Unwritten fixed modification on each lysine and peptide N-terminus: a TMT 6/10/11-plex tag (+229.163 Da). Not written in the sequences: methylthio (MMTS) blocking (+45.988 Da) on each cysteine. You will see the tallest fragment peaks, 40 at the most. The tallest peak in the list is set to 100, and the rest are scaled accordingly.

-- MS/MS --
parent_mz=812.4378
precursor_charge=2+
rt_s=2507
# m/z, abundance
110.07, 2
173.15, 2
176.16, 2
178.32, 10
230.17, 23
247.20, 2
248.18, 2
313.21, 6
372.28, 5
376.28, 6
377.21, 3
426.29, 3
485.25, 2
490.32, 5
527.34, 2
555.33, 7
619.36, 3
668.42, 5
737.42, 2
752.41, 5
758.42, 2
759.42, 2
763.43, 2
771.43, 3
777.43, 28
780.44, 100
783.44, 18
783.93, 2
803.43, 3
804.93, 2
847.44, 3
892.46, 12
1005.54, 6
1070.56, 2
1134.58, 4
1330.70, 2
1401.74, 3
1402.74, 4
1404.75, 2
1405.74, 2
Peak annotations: y1 376.28, y2 490.32, y3 619.36, y5 777.43, y6 892.46, y7 1005.54, y8 1134.58, b1 377.21, b5 847.44, y5-H2O 759.42, b2-CH4SO 426.29, b3-CH4SO 555.33, b4-CH4SO 668.42, b5-CH4SO 783.44, b8-CH4SO 1070.56, precursor-CH4SO++ 780.44, precursor-H2O++ 803.43, intact tag 230.17
Top hit: M[Oxidation]IELDGTENK
Assignment confidence: 0.50
Next best: M[Oxidation]LELDGTENK, probability 0.50
The sequence fits with Ile and with Leu.
Precursor neutral mass: 1622.861 Da

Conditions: The sample was sourced from Mus musculus. The sample: strain: C57BL/6J; material: quadriceps muscle; extract: TiO2 phosphopeptide enrichment (acetyl-lysine flow-through); sex: male; mixed groups: young, aged, aged + Corylin, pooled reference. The digesting enzyme was trypsin. Run on Orbitrap Fusion Lumos.